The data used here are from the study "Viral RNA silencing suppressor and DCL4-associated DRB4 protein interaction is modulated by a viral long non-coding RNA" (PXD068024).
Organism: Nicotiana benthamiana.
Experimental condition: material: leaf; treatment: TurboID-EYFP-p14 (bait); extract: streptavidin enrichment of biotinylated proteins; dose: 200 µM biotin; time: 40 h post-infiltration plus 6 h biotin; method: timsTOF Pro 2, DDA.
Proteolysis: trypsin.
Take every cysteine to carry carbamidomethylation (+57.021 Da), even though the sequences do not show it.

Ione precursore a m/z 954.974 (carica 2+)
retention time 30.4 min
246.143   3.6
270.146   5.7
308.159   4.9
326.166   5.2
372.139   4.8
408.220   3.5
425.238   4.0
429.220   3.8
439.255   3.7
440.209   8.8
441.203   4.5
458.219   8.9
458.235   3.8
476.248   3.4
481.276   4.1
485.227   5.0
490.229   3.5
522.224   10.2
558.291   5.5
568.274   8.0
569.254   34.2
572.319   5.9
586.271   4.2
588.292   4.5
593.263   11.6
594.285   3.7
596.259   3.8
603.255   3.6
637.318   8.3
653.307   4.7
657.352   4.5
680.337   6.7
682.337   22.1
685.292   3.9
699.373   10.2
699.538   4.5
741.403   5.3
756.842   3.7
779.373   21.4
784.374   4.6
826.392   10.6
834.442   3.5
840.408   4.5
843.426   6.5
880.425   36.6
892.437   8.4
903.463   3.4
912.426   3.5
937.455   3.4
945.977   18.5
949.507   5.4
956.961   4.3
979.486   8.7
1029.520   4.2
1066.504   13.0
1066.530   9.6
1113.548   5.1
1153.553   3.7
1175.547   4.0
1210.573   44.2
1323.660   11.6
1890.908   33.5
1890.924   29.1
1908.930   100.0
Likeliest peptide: QTLDQIGSSVTSVAMTDR (prob. 99%)
Mods: none
Formula: C77H133N23O31S
Theoretical neutral mass: 1907.9259 Da
Matched intensity: 63%
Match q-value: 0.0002
Order not shown by the fragments: Q1-T2, L3-D4, S12-V13, M15-R18
Peak assignments:
mz,ion
326.166,b3-NH3
440.209,b4-H2O
441.203,b4-NH3
458.219,b4
522.224,y4
568.274,b5-H2O
569.254,b5-NH3
593.263,y5
682.337,b6-NH3
699.373,b6
779.373,y7
826.392,b8-NH3
840.408,y16^2
843.426,b8
880.425,y8
912.426,b9-H2O
945.977,precursor-H2O^2
979.486,y9
1029.520,b10
1066.530,y10
1113.548,b11-NH3
1153.553,y11
1210.573,y12
1323.660,y13
1908.930,precursor